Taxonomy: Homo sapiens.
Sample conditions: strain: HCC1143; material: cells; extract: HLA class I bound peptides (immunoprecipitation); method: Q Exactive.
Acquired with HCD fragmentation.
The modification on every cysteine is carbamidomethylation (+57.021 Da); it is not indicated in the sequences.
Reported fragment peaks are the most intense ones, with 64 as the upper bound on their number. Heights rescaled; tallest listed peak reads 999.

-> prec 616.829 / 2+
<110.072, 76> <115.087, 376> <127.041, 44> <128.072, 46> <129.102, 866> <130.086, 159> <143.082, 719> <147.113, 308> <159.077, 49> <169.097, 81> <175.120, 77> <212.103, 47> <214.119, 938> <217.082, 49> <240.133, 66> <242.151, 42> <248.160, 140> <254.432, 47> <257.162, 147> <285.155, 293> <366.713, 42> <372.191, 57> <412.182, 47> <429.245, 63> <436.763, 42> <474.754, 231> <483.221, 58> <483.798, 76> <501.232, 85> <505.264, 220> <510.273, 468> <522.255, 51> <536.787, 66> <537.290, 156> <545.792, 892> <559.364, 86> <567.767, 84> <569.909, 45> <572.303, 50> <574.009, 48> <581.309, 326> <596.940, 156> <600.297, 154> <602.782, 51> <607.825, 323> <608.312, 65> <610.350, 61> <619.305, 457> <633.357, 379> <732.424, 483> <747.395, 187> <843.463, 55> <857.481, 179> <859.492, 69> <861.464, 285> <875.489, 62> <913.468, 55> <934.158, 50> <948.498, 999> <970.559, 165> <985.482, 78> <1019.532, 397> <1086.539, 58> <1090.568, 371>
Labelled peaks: a2 at 115.087 | y1-18 at 129.102 | y1-17 at 130.086 | b2 at 143.082 | y1 at 147.113 | int(AS) at 159.077 | b3 at 214.119 | int(SE) at 217.082 | y2 at 248.160 | a4 at 257.162 | b4 at 285.155 | y6^2+ at 366.713 | b5 at 372.191 | y8^2+ at 474.754 | b6-18 at 483.221 | b6 at 501.232 | y4 at 505.264 | y9^2+ at 510.273 | y10-18^2+ at 536.787 | y10^2+ at 545.792 | y11-18^2+ at 572.303 | y11^2+ at 581.309 | b7 at 600.297 | precursor-18^2+ at 607.825 | precursor-17^2+ at 608.312 | y5 at 633.357 | y6 at 732.424 | y7-18 at 843.463 | y7 at 861.464 | y8 at 948.498 | b10 at 985.482 | y9 at 1019.532 | b11 at 1086.539 | y10 at 1090.568
Candidate sequences: {"AAAASEVKEQTK": "99%"}
Modified residues: none; Chemical formula: C51H89N15O20; Theoretical neutral mass: 1231.6408 Da; Share of listed intensity explained: 79%; Order not shown by the fragments: E9-Q10